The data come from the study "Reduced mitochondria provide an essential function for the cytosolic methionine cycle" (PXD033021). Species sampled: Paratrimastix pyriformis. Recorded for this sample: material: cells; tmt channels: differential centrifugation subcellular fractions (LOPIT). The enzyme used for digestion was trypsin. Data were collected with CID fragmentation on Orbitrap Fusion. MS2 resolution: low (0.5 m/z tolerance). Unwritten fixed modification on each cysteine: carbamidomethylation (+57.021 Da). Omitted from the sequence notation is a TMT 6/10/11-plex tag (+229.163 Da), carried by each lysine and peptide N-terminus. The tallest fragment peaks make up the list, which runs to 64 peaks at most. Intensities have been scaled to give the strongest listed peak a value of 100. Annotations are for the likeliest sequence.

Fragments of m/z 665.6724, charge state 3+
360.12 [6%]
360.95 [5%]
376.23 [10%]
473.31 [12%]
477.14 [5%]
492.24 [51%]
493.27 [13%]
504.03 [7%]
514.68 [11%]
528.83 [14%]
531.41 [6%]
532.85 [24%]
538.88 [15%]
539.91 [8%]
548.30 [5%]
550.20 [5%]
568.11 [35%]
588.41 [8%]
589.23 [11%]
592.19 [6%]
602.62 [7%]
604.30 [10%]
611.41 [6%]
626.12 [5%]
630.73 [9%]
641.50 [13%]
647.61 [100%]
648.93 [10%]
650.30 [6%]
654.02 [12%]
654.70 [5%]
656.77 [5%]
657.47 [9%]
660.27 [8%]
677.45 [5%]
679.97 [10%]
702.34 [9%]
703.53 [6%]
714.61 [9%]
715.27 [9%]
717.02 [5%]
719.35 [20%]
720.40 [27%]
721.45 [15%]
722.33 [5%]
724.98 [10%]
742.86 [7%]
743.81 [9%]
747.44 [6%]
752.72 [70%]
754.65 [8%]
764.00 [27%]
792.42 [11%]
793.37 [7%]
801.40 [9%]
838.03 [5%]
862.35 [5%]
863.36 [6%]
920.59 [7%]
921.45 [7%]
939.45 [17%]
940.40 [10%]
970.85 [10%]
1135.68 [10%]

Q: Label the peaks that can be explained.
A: y4 = 548.30, y5 +E = 677.45, y6 +D = 792.42, y7 +F = 939.45, y8^2 +H = 538.88, y10^2 +CG = 647.61, y12^2 +PL = 752.72, b2 +FD = 492.24, b3 +P = 589.23, b4 +L = 702.34, b5 +C = 862.35, b7^2 +GH = 528.83, b10-H2O^2 = 715.27, b2 isotope = 493.27, y6 isotope = 793.37, y7 isotope = 940.40

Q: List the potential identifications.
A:
  FDPLCGHFDELLFR	99%

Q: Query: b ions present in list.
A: b2, b3, b4, b5 and b7.

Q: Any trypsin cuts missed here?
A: No missed cleavages.

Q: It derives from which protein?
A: Ribosomal RNA processing protein 36 (PAPYR_2687, A0ABQ8UNV0), residues 969 to 982.

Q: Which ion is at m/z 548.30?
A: Peak at m/z 548.30, assigned y4: the last 4 residues (LLFR), charge 1+.